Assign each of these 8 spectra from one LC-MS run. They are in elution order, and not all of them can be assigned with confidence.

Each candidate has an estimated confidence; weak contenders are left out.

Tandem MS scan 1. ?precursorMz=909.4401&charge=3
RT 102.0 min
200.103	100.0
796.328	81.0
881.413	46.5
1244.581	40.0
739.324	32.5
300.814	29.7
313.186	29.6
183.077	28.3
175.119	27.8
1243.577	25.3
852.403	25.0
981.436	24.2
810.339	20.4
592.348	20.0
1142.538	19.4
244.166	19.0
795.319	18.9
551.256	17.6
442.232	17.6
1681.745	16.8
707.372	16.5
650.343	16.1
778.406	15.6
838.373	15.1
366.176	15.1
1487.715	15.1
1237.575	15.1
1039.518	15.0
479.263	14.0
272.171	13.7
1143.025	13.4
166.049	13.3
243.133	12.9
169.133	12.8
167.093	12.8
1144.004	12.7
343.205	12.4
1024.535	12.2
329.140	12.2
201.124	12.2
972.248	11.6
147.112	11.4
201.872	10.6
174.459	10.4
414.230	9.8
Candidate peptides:
- AQLEPLQQHLQDSQQEISSMQMR with an M+1 precursor	85%
Modifications: none
Annotated peaks:
200.103	100.0 b2
796.328	81.0 unassigned
881.413	46.5 unassigned
1244.581	40.0 unassigned
739.324	32.5 y6
300.814	29.7 unassigned
313.186	29.6 b3
183.077	28.3 b2-17
175.119	27.8 y1
1243.577	25.3 unassigned
852.403	25.0 y7
981.436	24.2 y8
810.339	20.4 unassigned
592.348	20.0 unassigned
1142.538	19.4 y19(2+)
244.166	19.0 unassigned
795.319	18.9 unassigned
551.256	17.6 unassigned
442.232	17.6 b4
1681.745	16.8 unassigned
707.372	16.5 unassigned
650.343	16.1 unassigned
778.406	15.6 unassigned
838.373	15.1 unassigned
366.176	15.1 unassigned
1487.715	15.1 unassigned
1237.575	15.1 y10
1039.518	15.0 unassigned
479.263	14.0 unassigned
272.171	13.7 unassigned
1143.025	13.4 unassigned
166.049	13.3 unassigned
243.133	12.9 unassigned
169.133	12.8 unassigned
167.093	12.8 unassigned
1144.004	12.7 unassigned
343.205	12.4 unassigned
1024.535	12.2 unassigned
329.140	12.2 unassigned
201.124	12.2 unassigned
972.248	11.6 unassigned
147.112	11.4 unassigned
201.872	10.6 unassigned
174.459	10.4 unassigned
414.230	9.8 unassigned

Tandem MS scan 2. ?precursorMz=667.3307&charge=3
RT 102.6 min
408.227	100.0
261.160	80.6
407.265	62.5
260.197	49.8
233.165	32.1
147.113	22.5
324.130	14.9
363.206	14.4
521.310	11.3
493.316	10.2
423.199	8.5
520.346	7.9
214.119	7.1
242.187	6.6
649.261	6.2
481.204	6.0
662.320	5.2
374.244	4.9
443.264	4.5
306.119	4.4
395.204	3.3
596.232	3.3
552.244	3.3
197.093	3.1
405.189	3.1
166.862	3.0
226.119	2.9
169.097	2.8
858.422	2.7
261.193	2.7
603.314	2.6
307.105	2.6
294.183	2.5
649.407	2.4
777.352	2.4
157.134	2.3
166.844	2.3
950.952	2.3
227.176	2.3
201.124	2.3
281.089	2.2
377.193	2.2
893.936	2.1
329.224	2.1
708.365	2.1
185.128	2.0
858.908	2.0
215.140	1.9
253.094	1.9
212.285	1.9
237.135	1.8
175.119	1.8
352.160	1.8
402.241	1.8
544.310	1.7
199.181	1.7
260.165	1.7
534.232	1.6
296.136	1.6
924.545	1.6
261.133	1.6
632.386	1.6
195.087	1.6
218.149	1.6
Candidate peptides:
- VNAGDQPGADLGPLITPQAK with a calcium ion in place of two protons (+37.947 Da) (unlocalised)	40%
Annotated peaks:
408.227	100.0 unassigned
261.160	80.6 unassigned
407.265	62.5 unassigned
260.197	49.8 unassigned
233.165	32.1 unassigned
147.113	22.5 y1
324.130	14.9 unassigned
363.206	14.4 unassigned
521.310	11.3 unassigned
493.316	10.2 unassigned
423.199	8.5 unassigned
520.346	7.9 unassigned
214.119	7.1 b2
242.187	6.6 unassigned
649.261	6.2 unassigned
481.204	6.0 unassigned
662.320	5.2 unassigned
374.244	4.9 unassigned
443.264	4.5 y4
306.119	4.4 unassigned
395.204	3.3 unassigned
596.232	3.3 unassigned
552.244	3.3 unassigned
197.093	3.1 b2-17
405.189	3.1 unassigned
166.862	3.0 unassigned
226.119	2.9 unassigned
169.097	2.8 unassigned
858.422	2.7 y17(2+)
261.193	2.7 unassigned
603.314	2.6 unassigned
307.105	2.6 unassigned
294.183	2.5 unassigned
649.407	2.4 unassigned
777.352	2.4 unassigned
157.134	2.3 unassigned
166.844	2.3 unassigned
950.952	2.3 y19(2+)
227.176	2.3 unassigned
201.124	2.3 y2-17
281.089	2.2 unassigned
377.193	2.2 unassigned
893.936	2.1 y18(2+)
329.224	2.1 unassigned
708.365	2.1 y14(2+)
185.128	2.0 unassigned
858.908	2.0 unassigned
215.140	1.9 unassigned
253.094	1.9 unassigned
212.285	1.9 unassigned
237.135	1.8 unassigned
175.119	1.8 unassigned
352.160	1.8 unassigned
402.241	1.8 unassigned
544.310	1.7 y5
199.181	1.7 unassigned
260.165	1.7 unassigned
534.232	1.6 unassigned
296.136	1.6 unassigned
924.545	1.6 y9
261.133	1.6 unassigned
632.386	1.6 unassigned
195.087	1.6 unassigned
218.149	1.6 y2

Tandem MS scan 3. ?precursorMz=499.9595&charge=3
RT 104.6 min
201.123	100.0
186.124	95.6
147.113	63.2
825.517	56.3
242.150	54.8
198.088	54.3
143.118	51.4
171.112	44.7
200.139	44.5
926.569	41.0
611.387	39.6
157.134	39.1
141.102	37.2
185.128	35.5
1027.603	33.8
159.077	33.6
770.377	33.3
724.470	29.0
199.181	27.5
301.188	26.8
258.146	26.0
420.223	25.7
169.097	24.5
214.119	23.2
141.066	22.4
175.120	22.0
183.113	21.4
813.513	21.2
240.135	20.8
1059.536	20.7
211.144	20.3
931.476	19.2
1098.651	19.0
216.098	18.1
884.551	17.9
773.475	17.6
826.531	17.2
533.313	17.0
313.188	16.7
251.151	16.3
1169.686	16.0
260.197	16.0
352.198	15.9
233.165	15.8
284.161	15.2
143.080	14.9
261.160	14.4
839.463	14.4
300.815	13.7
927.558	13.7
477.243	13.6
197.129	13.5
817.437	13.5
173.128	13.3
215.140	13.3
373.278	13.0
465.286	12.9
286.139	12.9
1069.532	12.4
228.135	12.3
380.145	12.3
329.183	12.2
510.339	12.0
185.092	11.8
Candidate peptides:
- ASGLAATTTITHLLK	99%
Modifications: none
Annotated peaks:
201.123	100.0 unassigned
186.124	95.6 unassigned
147.113	63.2 y1
825.517	56.3 y7
242.150	54.8 int. GLA
198.088	54.3 b3-18
143.118	51.4 unassigned
171.112	44.7 unassigned
200.139	44.5 unassigned
926.569	41.0 y8
611.387	39.6 y5
157.134	39.1 unassigned
141.102	37.2 unassigned
185.128	35.5 unassigned
1027.603	33.8 y9
159.077	33.6 b2
770.377	33.3 unassigned
724.470	29.0 y6
199.181	27.5 unassigned
301.188	26.8 a4
258.146	26.0 int. SGL
420.223	25.7 unassigned
169.097	24.5 unassigned
214.119	23.2 unassigned
141.066	22.4 b2-18
175.120	22.0 unassigned
183.113	21.4 unassigned
813.513	21.2 unassigned
240.135	20.8 int. SGL-18
1059.536	20.7 unassigned
211.144	20.3 unassigned
931.476	19.2 unassigned
1098.651	19.0 y10
216.098	18.1 b3
884.551	17.9 unassigned
773.475	17.6 unassigned
826.531	17.2 unassigned
533.313	17.0 unassigned
313.188	16.7 int. GLAA
251.151	16.3 unassigned
1169.686	16.0 y11
260.197	16.0 y2
352.198	15.9 int. ITH
233.165	15.8 unassigned
284.161	15.2 unassigned
143.080	14.9 unassigned
261.160	14.4 unassigned
839.463	14.4 unassigned
300.815	13.7 unassigned
927.558	13.7 unassigned
477.243	13.6 unassigned
197.129	13.5 unassigned
817.437	13.5 unassigned
173.128	13.3 unassigned
215.140	13.3 unassigned
373.278	13.0 y3
465.286	12.9 unassigned
286.139	12.9 unassigned
1069.532	12.4 unassigned
228.135	12.3 unassigned
380.145	12.3 unassigned
329.183	12.2 b4
510.339	12.0 y4
185.092	11.8 unassigned

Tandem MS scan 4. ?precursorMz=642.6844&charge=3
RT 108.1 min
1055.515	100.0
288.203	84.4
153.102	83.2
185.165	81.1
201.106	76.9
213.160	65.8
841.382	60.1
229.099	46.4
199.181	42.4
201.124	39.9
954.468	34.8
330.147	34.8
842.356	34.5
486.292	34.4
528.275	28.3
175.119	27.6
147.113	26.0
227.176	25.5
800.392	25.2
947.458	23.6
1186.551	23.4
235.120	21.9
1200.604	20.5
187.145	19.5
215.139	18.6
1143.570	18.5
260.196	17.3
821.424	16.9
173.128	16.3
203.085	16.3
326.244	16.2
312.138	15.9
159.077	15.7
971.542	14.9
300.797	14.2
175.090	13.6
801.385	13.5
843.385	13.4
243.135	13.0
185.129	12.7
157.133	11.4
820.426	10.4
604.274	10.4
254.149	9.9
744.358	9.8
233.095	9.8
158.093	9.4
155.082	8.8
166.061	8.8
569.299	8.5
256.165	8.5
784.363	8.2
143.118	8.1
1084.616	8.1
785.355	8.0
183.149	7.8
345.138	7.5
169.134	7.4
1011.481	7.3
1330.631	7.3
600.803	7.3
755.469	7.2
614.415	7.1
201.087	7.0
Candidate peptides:
- VIIISAEGPVFSSGH[+57.0215]DLK	65%
Annotated peaks:
1055.515	100.0 unassigned
288.203	84.4 unassigned
153.102	83.2 unassigned
185.165	81.1 a2
201.106	76.9 unassigned
213.160	65.8 b2
841.382	60.1 unassigned
229.099	46.4 unassigned
199.181	42.4 unassigned
201.124	39.9 unassigned
954.468	34.8 unassigned
330.147	34.8 unassigned
842.356	34.5 unassigned
486.292	34.4 unassigned
528.275	28.3 unassigned
175.119	27.6 unassigned
147.113	26.0 y1
227.176	25.5 unassigned
800.392	25.2 y7
947.458	23.6 y8
1186.551	23.4 unassigned
235.120	21.9 unassigned
1200.604	20.5 y11
187.145	19.5 unassigned
215.139	18.6 unassigned
1143.570	18.5 y10
260.196	17.3 y2
821.424	16.9 unassigned
173.128	16.3 unassigned
203.085	16.3 unassigned
326.244	16.2 b3
312.138	15.9 unassigned
159.077	15.7 unassigned
971.542	14.9 unassigned
300.797	14.2 unassigned
175.090	13.6 unassigned
801.385	13.5 unassigned
843.385	13.4 unassigned
243.135	13.0 unassigned
185.129	12.7 unassigned
157.133	11.4 unassigned
820.426	10.4 unassigned
604.274	10.4 unassigned
254.149	9.9 int. GPV
744.358	9.8 y14(2+)
233.095	9.8 unassigned
158.093	9.4 unassigned
155.082	8.8 unassigned
166.061	8.8 unassigned
569.299	8.5 y4
256.165	8.5 unassigned
784.363	8.2 unassigned
143.118	8.1 unassigned
1084.616	8.1 unassigned
785.355	8.0 unassigned
183.149	7.8 unassigned
345.138	7.5 int. SAEG
169.134	7.4 unassigned
1011.481	7.3 unassigned
1330.631	7.3 unassigned
600.803	7.3 y11(2+)
755.469	7.2 unassigned
614.415	7.1 unassigned
201.087	7.0 unassigned

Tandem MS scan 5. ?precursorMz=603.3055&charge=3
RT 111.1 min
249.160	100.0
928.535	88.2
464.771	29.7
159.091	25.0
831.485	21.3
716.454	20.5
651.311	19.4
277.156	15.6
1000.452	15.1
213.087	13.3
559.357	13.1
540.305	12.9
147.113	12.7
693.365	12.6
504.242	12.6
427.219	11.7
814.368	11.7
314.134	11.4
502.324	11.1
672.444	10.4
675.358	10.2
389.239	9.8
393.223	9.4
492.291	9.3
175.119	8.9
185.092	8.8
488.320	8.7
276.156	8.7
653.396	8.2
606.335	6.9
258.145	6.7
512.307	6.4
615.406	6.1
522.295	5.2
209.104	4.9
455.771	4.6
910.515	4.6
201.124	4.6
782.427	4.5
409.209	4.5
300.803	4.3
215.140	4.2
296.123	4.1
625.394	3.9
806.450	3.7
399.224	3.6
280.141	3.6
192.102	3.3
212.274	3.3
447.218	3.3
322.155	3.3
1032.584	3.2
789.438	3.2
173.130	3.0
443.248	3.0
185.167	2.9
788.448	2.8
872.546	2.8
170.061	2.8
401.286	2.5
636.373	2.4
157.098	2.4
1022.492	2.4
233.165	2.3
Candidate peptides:
- HAALVNSIWYFGGNEK with an M+2 precursor	99%
Modifications: none
Annotated peaks:
249.160	100.0 unassigned
928.535	88.2 unassigned
464.771	29.7 unassigned
159.091	25.0 immonium W
831.485	21.3 unassigned
716.454	20.5 unassigned
651.311	19.4 y6
277.156	15.6 unassigned
1000.452	15.1 y8
213.087	13.3 unassigned
559.357	13.1 unassigned
540.305	12.9 unassigned
147.113	12.7 y1
693.365	12.6 b7
504.242	12.6 y5
427.219	11.7 unassigned
814.368	11.7 y7
314.134	11.4 unassigned
502.324	11.1 unassigned
672.444	10.4 unassigned
675.358	10.2 b7-18
389.239	9.8 unassigned
393.223	9.4 b4
492.291	9.3 b5
175.119	8.9 unassigned
185.092	8.8 unassigned
488.320	8.7 unassigned
276.156	8.7 y2
653.396	8.2 unassigned
606.335	6.9 b6
258.145	6.7 y2-18
512.307	6.4 unassigned
615.406	6.1 unassigned
522.295	5.2 unassigned
209.104	4.9 b2
455.771	4.6 unassigned
910.515	4.6 unassigned
201.124	4.6 unassigned
782.427	4.5 unassigned
409.209	4.5 unassigned
300.803	4.3 unassigned
215.140	4.2 unassigned
296.123	4.1 unassigned
625.394	3.9 unassigned
806.450	3.7 b8
399.224	3.6 unassigned
280.141	3.6 b3
192.102	3.3 unassigned
212.274	3.3 unassigned
447.218	3.3 y4
322.155	3.3 unassigned
1032.584	3.2 unassigned
789.438	3.2 b8-17
173.130	3.0 unassigned
443.248	3.0 unassigned
185.167	2.9 unassigned
788.448	2.8 b8-18
872.546	2.8 unassigned
170.061	2.8 unassigned
401.286	2.5 unassigned
636.373	2.4 unassigned
157.098	2.4 unassigned
1022.492	2.4 unassigned
233.165	2.3 unassigned

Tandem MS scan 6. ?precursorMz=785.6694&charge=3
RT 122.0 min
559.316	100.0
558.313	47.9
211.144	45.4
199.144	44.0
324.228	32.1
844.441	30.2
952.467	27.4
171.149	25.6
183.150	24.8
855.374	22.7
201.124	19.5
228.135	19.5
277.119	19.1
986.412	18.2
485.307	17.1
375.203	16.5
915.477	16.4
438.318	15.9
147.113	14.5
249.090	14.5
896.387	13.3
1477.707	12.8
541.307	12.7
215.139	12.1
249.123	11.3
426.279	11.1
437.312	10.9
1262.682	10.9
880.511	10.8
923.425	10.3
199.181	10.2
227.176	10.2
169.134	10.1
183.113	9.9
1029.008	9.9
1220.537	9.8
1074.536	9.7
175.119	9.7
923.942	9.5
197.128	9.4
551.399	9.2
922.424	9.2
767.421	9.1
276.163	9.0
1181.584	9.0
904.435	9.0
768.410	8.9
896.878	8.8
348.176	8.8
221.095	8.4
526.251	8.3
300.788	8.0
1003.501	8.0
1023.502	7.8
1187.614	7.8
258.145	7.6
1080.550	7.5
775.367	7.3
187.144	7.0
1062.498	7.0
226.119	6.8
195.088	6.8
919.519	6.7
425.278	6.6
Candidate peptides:
- M[+15.9949]TLSDPSELDELMSEEAYEK + a sodium ion in place of a proton (+21.982 Da) (site open)	40%
Annotated peaks:
559.316	100.0 unassigned
558.313	47.9 unassigned
211.144	45.4 unassigned
199.144	44.0 unassigned
324.228	32.1 unassigned
844.441	30.2 unassigned
952.467	27.4 unassigned
171.149	25.6 unassigned
183.150	24.8 unassigned
855.374	22.7 y7
201.124	19.5 unassigned
228.135	19.5 unassigned
277.119	19.1 unassigned
986.412	18.2 y8
485.307	17.1 unassigned
375.203	16.5 unassigned
915.477	16.4 unassigned
438.318	15.9 unassigned
147.113	14.5 y1
249.090	14.5 b2
896.387	13.3 y15(2+)
1477.707	12.8 unassigned
541.307	12.7 unassigned
215.139	12.1 unassigned
249.123	11.3 unassigned
426.279	11.1 unassigned
437.312	10.9 unassigned
1262.682	10.9 unassigned
880.511	10.8 unassigned
923.425	10.3 unassigned
199.181	10.2 unassigned
227.176	10.2 unassigned
169.134	10.1 unassigned
183.113	9.9 unassigned
1029.008	9.9 unassigned
1220.537	9.8 unassigned
1074.536	9.7 unassigned
175.119	9.7 unassigned
923.942	9.5 unassigned
197.128	9.4 unassigned
551.399	9.2 unassigned
922.424	9.2 unassigned
767.421	9.1 unassigned
276.163	9.0 unassigned
1181.584	9.0 unassigned
904.435	9.0 unassigned
768.410	8.9 unassigned
896.878	8.8 unassigned
348.176	8.8 unassigned
221.095	8.4 a2
526.251	8.3 unassigned
300.788	8.0 unassigned
1003.501	8.0 unassigned
1023.502	7.8 unassigned
1187.614	7.8 unassigned
258.145	7.6 y2-18
1080.550	7.5 unassigned
775.367	7.3 unassigned
187.144	7.0 unassigned
1062.498	7.0 unassigned
226.119	6.8 unassigned
195.088	6.8 unassigned
919.519	6.7 unassigned
425.278	6.6 unassigned

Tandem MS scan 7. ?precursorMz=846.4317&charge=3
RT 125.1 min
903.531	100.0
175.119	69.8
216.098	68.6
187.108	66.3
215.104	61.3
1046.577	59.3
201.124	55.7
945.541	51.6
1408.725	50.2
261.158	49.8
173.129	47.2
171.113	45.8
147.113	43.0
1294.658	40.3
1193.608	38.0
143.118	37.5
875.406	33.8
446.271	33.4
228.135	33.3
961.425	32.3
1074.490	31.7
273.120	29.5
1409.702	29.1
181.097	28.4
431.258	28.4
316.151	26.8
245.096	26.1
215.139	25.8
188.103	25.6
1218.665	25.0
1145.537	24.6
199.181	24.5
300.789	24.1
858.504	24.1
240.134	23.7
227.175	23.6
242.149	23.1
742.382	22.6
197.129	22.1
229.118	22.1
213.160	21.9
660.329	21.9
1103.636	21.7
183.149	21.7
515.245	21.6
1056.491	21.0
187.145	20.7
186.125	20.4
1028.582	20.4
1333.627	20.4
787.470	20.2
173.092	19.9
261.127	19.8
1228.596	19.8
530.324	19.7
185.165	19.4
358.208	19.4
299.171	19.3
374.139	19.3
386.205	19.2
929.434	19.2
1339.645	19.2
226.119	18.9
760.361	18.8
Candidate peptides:
- M[+15.9949]PEEILAEKDFN[+0.9840]TVPYIVGINK	75%
Annotated peaks:
903.531	100.0 y8
175.119	69.8 unassigned
216.098	68.6 unassigned
187.108	66.3 unassigned
215.104	61.3 unassigned
1046.577	59.3 unassigned
201.124	55.7 unassigned
945.541	51.6 unassigned
1408.725	50.2 unassigned
261.158	49.8 y2
173.129	47.2 unassigned
171.113	45.8 unassigned
147.113	43.0 y1
1294.658	40.3 unassigned
1193.608	38.0 unassigned
143.118	37.5 unassigned
875.406	33.8 unassigned
446.271	33.4 unassigned
228.135	33.3 unassigned
961.425	32.3 unassigned
1074.490	31.7 unassigned
273.120	29.5 unassigned
1409.702	29.1 unassigned
181.097	28.4 b2-64
431.258	28.4 y4
316.151	26.8 unassigned
245.096	26.1 b2
215.139	25.8 unassigned
188.103	25.6 unassigned
1218.665	25.0 y11
1145.537	24.6 unassigned
199.181	24.5 unassigned
300.789	24.1 unassigned
858.504	24.1 unassigned
240.134	23.7 unassigned
227.175	23.6 unassigned
242.149	23.1 unassigned
742.382	22.6 unassigned
197.129	22.1 unassigned
229.118	22.1 unassigned
213.160	21.9 unassigned
660.329	21.9 unassigned
1103.636	21.7 y10
183.149	21.7 unassigned
515.245	21.6 unassigned
1056.491	21.0 unassigned
187.145	20.7 unassigned
186.125	20.4 unassigned
1028.582	20.4 unassigned
1333.627	20.4 unassigned
787.470	20.2 unassigned
173.092	19.9 unassigned
261.127	19.8 unassigned
1228.596	19.8 unassigned
530.324	19.7 y5
185.165	19.4 unassigned
358.208	19.4 unassigned
299.171	19.3 unassigned
374.139	19.3 b3
386.205	19.2 unassigned
929.434	19.2 b8
1339.645	19.2 unassigned
226.119	18.9 unassigned
760.361	18.8 unassigned

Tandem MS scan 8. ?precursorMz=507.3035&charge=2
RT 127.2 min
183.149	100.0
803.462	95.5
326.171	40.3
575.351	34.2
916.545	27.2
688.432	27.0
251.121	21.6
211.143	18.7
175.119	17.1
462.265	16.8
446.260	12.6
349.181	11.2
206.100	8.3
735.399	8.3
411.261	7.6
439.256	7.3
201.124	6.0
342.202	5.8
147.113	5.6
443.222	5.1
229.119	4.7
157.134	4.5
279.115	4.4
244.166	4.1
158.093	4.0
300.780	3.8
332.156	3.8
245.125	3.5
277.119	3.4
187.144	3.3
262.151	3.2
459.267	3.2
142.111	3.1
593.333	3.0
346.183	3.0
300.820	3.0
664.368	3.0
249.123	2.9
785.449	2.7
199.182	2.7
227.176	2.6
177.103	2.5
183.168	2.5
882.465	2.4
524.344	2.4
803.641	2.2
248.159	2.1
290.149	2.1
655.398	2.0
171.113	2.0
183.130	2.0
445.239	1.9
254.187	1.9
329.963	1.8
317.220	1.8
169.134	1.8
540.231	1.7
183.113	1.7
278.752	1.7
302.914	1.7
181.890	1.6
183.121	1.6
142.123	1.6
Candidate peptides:
- PIDILLSSR	99%
Modifications: none
Annotated peaks:
183.149	100.0 a2
803.462	95.5 y7
326.171	40.3 b3
575.351	34.2 y5
916.545	27.2 y8
688.432	27.0 y6
251.121	21.6 unassigned
211.143	18.7 b2
175.119	17.1 y1
462.265	16.8 y4
446.260	12.6 unassigned
349.181	11.2 y3
206.100	8.3 unassigned
735.399	8.3 unassigned
411.261	7.6 a4
439.256	7.3 b4
201.124	6.0 int. LS
342.202	5.8 int. IDI
147.113	5.6 unassigned
443.222	5.1 unassigned
229.119	4.7 int. ID
157.134	4.5 unassigned
279.115	4.4 unassigned
244.166	4.1 unassigned
158.093	4.0 y1-17
300.780	3.8 unassigned
332.156	3.8 y3-17
245.125	3.5 y2-17
277.119	3.4 unassigned
187.144	3.3 unassigned
262.151	3.2 y2
459.267	3.2 unassigned
142.111	3.1 unassigned
593.333	3.0 unassigned
346.183	3.0 unassigned
300.820	3.0 unassigned
664.368	3.0 unassigned
249.123	2.9 unassigned
785.449	2.7 y7-18
199.182	2.7 int. IL-28
227.176	2.6 int. IL
177.103	2.5 unassigned
183.168	2.5 unassigned
882.465	2.4 unassigned
524.344	2.4 unassigned
803.641	2.2 unassigned
248.159	2.1 unassigned
290.149	2.1 unassigned
655.398	2.0 unassigned
171.113	2.0 unassigned
183.130	2.0 unassigned
445.239	1.9 y4-17
254.187	1.9 unassigned
329.963	1.8 unassigned
317.220	1.8 unassigned
169.134	1.8 unassigned
540.231	1.7 unassigned
183.113	1.7 int. LS-18
278.752	1.7 unassigned
302.914	1.7 unassigned
181.890	1.6 unassigned
183.121	1.6 unassigned
142.123	1.6 unassigned

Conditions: Source organism: Rattus norvegicus. Sample details: strain: Sprague-Dawley; material: liver; treatment: disulfiram; dose: 100 mg/kg body weight; medium: standard diet; time: 12 weeks. Enzyme: trypsin. Instrument: Q Exactive; fragmentation: HCD.